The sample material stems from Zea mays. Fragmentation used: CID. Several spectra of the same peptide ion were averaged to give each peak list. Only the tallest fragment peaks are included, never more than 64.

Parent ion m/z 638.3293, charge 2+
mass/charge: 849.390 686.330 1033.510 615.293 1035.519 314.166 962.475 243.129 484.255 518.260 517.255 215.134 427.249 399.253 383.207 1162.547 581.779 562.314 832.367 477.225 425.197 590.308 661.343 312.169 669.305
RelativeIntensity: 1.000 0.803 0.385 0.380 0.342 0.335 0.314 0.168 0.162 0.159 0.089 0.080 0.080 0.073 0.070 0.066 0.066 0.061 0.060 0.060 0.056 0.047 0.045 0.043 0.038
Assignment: LEALYAMTAHR
Reliability: 99%
Share of listed intensity explained: 90% | Bonds covered: 9 of 10 | Protein match: Eukaryotic translation initiation factor 3 subunit A (TIF3A1, Q9XHR2) | Protein positions: 171-181 | Residues the ladder does not order: H10-R11
Identified fragments: 312.169 (y2) | 383.207 (y3) | 484.255 (y4) | 615.293 (y5) | 686.330 (y6) | 849.390 (y7) | 425.197 (y7(2+)) | 962.475 (y8) | 1033.510 (y9) | 517.255 (y9(2+)) | 1162.547 (y10) | 581.779 (y10(2+)) | 243.129 (b2) | 314.166 (b3) | 427.249 (b4) | 590.308 (b5) | 661.343 (b6) | 669.305 (y6-NH3) | 832.367 (y7-NH3) | 215.134 (a2) | 399.253 (a4) | 562.314 (a5) | 477.225 (internal-EALY)